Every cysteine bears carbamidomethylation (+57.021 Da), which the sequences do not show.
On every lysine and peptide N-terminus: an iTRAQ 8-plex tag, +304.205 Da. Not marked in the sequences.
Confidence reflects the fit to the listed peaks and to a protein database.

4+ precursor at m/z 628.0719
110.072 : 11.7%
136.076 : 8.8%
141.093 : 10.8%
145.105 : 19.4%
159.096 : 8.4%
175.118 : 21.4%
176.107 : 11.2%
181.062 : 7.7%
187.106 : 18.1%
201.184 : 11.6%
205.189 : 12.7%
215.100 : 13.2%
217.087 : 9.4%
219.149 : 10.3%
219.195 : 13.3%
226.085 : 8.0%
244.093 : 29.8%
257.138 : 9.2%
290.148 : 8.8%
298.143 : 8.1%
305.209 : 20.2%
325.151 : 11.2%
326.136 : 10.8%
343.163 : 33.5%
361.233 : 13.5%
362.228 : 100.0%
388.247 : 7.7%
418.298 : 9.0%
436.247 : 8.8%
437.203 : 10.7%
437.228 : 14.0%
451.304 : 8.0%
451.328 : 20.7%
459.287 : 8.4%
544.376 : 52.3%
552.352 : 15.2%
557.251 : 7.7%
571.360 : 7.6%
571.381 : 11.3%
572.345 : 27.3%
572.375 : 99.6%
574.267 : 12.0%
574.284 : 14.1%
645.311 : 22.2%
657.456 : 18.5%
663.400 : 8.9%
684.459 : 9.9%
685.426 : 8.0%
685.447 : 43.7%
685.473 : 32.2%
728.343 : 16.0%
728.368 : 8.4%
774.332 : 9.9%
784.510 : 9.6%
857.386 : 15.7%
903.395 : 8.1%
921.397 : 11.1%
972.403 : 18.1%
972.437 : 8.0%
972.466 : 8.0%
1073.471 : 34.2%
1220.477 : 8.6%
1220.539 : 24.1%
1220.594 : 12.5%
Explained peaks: 175.118 y1 +R; 290.148 y2 +D; 574.267 y4 +HF; 645.311 y5 +A; 921.397 y7 +EM[Oxidation]; 362.228 b1 +G; 459.287 b2 +P; 572.375 b3 +L; 685.447 b4 +L; 784.510 b5 +V; 557.251 y4-NH3; 728.343 y6-CH4SO; 774.332 y6-H2O; 857.386 y7-CH4SO; 903.395 y7-H2O; 1220.539 y10-CH4SO; 544.376 a3; 657.456 a4; 343.163 int VQD; 110.072 H immonium
Best candidate: GPLLVQDVVFTDEM[Oxidation]AHFDR
Probability correct: 99%
Modified residues: oxidation on M14
Theoretical neutral mass: 2508.2626 Da
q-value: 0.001

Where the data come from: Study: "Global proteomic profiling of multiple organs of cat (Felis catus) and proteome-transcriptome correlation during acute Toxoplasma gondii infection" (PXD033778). This one is from Felis catus. Sample details: time: 7 days post-infection. Digestion enzyme: trypsin. The peptides were measured on TripleTOF 5600.